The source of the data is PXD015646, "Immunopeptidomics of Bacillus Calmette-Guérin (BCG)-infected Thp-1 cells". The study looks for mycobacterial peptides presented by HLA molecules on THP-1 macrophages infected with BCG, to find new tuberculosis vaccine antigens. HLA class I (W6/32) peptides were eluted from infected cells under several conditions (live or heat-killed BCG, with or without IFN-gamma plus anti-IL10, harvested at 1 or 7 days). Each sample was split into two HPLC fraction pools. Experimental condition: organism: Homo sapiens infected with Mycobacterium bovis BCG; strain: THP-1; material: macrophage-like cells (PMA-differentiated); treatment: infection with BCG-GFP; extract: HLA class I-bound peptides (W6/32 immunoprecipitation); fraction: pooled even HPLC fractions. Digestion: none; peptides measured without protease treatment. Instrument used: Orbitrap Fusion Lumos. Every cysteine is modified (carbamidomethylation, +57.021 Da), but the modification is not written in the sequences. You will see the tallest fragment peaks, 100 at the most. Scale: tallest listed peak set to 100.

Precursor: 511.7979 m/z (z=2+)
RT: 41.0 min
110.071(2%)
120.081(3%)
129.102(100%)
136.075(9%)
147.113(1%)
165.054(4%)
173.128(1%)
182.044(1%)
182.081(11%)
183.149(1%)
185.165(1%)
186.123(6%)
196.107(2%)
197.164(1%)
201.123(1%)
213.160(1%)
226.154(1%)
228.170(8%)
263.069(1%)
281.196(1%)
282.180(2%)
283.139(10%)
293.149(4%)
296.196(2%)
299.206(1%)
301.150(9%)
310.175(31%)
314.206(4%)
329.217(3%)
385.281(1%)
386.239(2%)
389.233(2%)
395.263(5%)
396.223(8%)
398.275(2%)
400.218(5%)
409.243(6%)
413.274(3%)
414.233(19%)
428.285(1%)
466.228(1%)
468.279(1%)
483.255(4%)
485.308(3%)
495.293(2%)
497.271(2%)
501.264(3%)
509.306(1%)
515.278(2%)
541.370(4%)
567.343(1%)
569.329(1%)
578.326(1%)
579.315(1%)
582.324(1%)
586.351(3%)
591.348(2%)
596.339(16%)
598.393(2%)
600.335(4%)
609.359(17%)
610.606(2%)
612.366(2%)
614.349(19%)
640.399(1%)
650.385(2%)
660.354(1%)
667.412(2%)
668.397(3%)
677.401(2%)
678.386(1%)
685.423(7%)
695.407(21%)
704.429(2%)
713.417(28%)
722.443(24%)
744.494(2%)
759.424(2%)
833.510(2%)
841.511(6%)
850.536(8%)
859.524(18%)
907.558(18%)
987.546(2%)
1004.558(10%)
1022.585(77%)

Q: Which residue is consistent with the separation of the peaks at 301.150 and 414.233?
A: The interval measures 113.083 and matches leucine or isoleucine (L/I), residue mass 113.084.

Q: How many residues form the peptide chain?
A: Residues: 9.

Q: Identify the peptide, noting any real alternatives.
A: DGKLVTVKY, almost certain

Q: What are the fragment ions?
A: [(182.08, "y1"), (310.18, "y2"), (409.24, "y3"), (609.36, "y5"), (722.44, "y6"), (850.54, "y7"), (907.56, "y8"), (301.15, "b3"), (414.23, "b4"), (614.35, "b6"), (713.42, "b7"), (841.51, "b8"), (293.15, "y2-17"), (591.35, "y5-18"), (704.43, "y6-18"), (833.51, "y7-17"), (283.14, "b3-18"), (396.22, "b4-18"), (495.29, "b5-18"), (596.34, "b6-18"), (695.41, "b7-18"), (386.24, "a4"), (586.35, "a6"), (685.42, "a7"), (1022.59, "parent"), (173.13, "internal VT-28"), (185.17, "internal LV-28"), (186.12, "internal GK"), (201.12, "internal VT"), (213.16, "internal LV"), (228.17, "internal VK"), (296.20, "internal LVT-18"), (299.21, "internal GKL"), (314.21, "internal LVT"), (329.22, "internal TVK"), (398.28, "internal GKLV"), (413.27, "internal LVTV"), (428.29, "internal VTVK"), (136.08, "immonium Y")]

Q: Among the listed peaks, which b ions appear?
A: b3, b4, b6, b7 and b8.

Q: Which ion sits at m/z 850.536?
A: It is y7 at m/z 850.536: the last 7 residues (KLVTVKY), charge 1+.